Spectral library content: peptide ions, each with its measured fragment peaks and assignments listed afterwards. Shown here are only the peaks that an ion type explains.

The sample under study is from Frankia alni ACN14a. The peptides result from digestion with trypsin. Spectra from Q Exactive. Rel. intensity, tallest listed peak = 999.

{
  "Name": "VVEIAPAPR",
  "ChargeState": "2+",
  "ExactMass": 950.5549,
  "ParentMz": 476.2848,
  "peak_list": [[70.066, 217, "imm(P)"], [72.081, 511, "imm(V)"], [86.097, 137, "imm(L/I)"], [102.055, 38, "imm(E)"], [112.087, 48, "imm(R-17)"], [169.097, 40, "int. AP"], [171.149, 999, "a2"], [175.119, 149, "y1"], [199.144, 551, "b2"], [215.139, 163, "int. EI-28"], [220.634, 150, "y4^2+"], [229.119, 108, "int. VE"], [243.134, 52, "int. EI"], [255.145, 136, "y2-17"], [256.153, 51, "y5^2+"], [272.171, 83, "y2"], [328.187, 231, "b3"], [342.203, 52, "int. VEI"], [423.235, 45, "y4-17"], [440.261, 553, "y4"], [511.299, 438, "y5"], [624.382, 339, "y6"], [735.416, 46, "y7-18"], [753.425, 622, "y7"]]
}
Reliability: 99%

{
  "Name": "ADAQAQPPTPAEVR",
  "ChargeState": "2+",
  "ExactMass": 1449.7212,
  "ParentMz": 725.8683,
  "peak_list": [[101.071, 30, "imm(Q)"], [175.119, 56, "y1"], [187.071, 72, "b2"], [200.103, 168, "int. AQ"], [258.107, 65, "b3"], [271.140, 40, "int. AQA"], [274.187, 47, "y2"], [315.130, 59, "int. DAQ"], [328.160, 21, "int. QAQ"], [368.156, 57, "b4-18"], [369.140, 55, "b4-17"], [386.167, 146, "b4"], [433.741, 83, "y8^2+"], [439.194, 21, "b5-18"], [440.177, 36, "b5-17"], [457.203, 132, "b5"], [567.255, 23, "b6-18"], [568.240, 25, "b6-17"], [571.322, 56, "y5"], [585.265, 41, "b6"], [769.419, 75, "y7"], [849.441, 38, "y8-17"], [866.473, 999, "y8"], [976.515, 29, "y9-18"], [977.508, 55, "y9-17"], [994.534, 84, "y9"], [1065.567, 100, "y10"]]
}
Reliability: 99%